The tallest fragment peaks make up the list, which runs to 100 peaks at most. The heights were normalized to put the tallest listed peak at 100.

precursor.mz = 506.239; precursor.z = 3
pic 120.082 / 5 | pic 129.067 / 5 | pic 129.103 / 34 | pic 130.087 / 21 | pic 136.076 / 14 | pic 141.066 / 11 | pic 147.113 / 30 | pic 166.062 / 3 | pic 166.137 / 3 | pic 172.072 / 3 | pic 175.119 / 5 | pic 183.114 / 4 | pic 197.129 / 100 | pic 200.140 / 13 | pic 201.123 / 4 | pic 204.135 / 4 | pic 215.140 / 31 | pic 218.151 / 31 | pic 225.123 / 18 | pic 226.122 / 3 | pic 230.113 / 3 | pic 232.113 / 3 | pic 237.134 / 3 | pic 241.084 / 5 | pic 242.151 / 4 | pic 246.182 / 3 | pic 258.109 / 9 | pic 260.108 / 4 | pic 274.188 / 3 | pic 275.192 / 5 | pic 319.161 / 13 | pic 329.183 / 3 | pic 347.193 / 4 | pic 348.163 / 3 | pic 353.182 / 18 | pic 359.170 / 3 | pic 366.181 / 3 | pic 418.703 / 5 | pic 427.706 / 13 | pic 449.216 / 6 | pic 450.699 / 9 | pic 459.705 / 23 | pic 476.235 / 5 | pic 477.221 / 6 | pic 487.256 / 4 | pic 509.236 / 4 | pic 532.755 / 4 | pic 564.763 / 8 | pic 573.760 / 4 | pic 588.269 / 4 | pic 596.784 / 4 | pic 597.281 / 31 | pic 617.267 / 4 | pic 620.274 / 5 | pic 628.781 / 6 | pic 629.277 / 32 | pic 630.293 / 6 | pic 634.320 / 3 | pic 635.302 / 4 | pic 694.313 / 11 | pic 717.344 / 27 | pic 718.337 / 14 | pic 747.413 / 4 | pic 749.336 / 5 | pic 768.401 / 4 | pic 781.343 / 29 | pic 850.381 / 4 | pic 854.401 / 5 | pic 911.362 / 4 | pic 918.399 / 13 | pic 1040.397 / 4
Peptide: ELQEVHSAM(ox)EEAK (confidence 99%)
Formula: C62H101N17O25S; Calculated monoisotopic mass: 1515.6875 Da; Matched intensity: 56%; Cleavages seen: 9 of 12; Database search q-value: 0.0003; Residues whose order the peaks leave open: E1-Q3, A8-M9
Ion assignments: [(147.113, "y1 +K"), (218.151, "y2 +A"), (347.193, "y3 +E"), (476.235, "y4 +E"), (694.313, "y6 +AM(ox)"), (781.343, "y7 +S"), (918.399, "y8 +H"), (459.705, "y8^2"), (509.236, "y9^2 +V"), (573.760, "y10^2 +E"), (129.103, "y1-H2O"), (130.087, "y1-NH3"), (200.140, "y2-H2O"), (201.123, "y2-NH3"), (329.183, "y3-H2O"), (717.344, "y7-CH4SO"), (854.401, "y8-CH4SO"), (427.706, "y8-CH4SO^2"), (450.699, "y8-H2O^2"), (564.763, "y10-H2O^2"), (628.781, "y11-H2O^2"), (629.277, "y11-NH3^2"), (225.123, "b2-H2O"), (353.182, "b3-H2O"), (215.140, "a2"), (230.113, "internal QE-CO"), (237.134, "internal VH"), (242.151, "internal LQ"), (258.109, "internal QE"), (366.181, "internal EVH")]

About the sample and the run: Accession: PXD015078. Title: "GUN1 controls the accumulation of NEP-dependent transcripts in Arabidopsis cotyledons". The sample under study is from Arabidopsis thaliana. Conditions of this sample: strain: Col-0; genotype: wild type; material: seedlings (cotyledons); treatment: lincomycin; time: 6 days after sowing; extract: soluble protein fraction. Proteins were digested with trypsin. The instrument used was Q Exactive.